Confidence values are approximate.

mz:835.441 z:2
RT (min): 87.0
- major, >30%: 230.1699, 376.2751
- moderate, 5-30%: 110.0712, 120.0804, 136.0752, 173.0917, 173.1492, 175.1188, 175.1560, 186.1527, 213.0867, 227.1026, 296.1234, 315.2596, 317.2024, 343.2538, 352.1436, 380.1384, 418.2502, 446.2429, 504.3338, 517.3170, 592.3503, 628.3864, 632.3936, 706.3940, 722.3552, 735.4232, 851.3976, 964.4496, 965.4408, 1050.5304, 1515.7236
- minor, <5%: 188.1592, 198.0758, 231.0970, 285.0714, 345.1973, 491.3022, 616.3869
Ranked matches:
* (tmt)-SEFEQ(deam)NLSEK(tmt)	95%
Mods: a TMT 6/10/11-plex tag on the N-terminus, deamidation on Q5 and a TMT 6/10/11-plex tag on K10
Chemical formula: C67[13C]8H118N14[15N]2O26
Calculated monoisotopic mass: 1668.8612 Da
Matched intensity: 48%
Bond coverage: 7 of 9
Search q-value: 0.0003
Annotation: 120.0804: F immonium, 230.1699: whole tag, 317.2024: b1+, 376.2751: y1+, 418.2502: a2+, 446.2429: b2+, 592.3503: y3+, 722.3552: b4+, 851.3976: b5+, 965.4408: b6+

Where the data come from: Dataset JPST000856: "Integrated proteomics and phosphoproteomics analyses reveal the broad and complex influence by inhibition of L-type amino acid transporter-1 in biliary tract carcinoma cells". The sample analysed here came from Homo sapiens. The sample: strain: HuCCT1; material: biliary tract cancer cells; extract: whole proteome. Proteolytic enzyme: trypsin. Mass spectrometer: Q Exactive.